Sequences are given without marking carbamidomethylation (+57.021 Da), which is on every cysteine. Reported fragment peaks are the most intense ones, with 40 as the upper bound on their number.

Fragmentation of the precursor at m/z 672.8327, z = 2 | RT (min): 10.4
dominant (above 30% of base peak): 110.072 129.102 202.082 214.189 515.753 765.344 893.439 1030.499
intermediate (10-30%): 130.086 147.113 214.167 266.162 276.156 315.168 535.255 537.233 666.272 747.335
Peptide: NSLHKVETCEK
Confidence in the match: 99%
Mods: only the fixed ones
Molecular formula: C55H93N17O20S
Calculated monoisotopic mass: 1343.6503 Da
Error: +0.4 ppm
Explained intensity: 89%
Cleavages seen: 8 of 10
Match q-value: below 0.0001
Organism: Dreissena polymorpha
Measured neutral mass: 1343.651 Da
Assignments: 110.072 -> imm. H; 129.102 -> y1-H2O+; 130.086 -> y1-NH3+; 147.113 -> y1+; 202.082 -> b2+; 266.162 -> internal-HK; 276.156 -> y2+; 315.168 -> b3+; 515.753 -> y8++; 535.255 -> b9++; 537.233 -> y4+; 666.272 -> y5+; 747.335 -> y6-H2O+; 765.344 -> y6+; 893.439 -> y7+; 1030.499 -> y8+

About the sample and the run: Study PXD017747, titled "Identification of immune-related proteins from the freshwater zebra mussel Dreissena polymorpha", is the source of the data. The material is from Dreissena polymorpha. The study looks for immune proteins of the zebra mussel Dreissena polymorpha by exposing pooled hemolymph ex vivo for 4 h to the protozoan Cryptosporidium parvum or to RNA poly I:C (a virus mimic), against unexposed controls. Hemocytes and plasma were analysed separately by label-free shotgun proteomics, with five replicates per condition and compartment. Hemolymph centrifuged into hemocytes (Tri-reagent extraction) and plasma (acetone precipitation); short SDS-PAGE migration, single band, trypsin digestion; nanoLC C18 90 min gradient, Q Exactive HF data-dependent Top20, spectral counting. Digestion: trypsin. The instrument was Q Exactive HF.